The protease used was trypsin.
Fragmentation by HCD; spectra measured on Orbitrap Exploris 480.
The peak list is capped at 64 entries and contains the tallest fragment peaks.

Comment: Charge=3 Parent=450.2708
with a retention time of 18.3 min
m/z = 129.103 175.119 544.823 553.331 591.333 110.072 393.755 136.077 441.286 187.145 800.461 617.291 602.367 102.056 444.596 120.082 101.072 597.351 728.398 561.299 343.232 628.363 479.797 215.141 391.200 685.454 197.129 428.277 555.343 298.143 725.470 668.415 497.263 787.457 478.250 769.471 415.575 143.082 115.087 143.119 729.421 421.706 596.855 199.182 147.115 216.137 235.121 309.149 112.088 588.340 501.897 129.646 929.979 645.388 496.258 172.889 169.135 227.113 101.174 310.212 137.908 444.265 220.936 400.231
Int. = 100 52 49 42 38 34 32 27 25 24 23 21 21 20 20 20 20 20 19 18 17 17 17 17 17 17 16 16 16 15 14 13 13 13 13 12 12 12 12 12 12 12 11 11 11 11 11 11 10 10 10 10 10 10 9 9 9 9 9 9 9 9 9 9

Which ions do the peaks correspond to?
ion	m/z
y1	175.119
y6	645.388
y9++	479.797
y10++	553.331
b4	478.250
b5	591.333
y6-NH3	628.363
y10-NH3++	544.823
b2-NH3	227.113
precursor-H2O+++	444.265
precursor-NH3+++	444.596
imm(R-NH3)	112.088
imm(F)	120.082

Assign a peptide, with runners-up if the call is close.
SRFSILGSAVRR, 98%

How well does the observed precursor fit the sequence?
Calculated m/z: 450.2651; error: +12.6 ppm.

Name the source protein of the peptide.
DsrC-like domain protein (DEACI_4132, A0A8S0WAB5), residues 2 to 13.

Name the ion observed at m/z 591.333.
m/z 591.333 is due to b5, that is, the first 5 residues (SRFSI), charge 1+.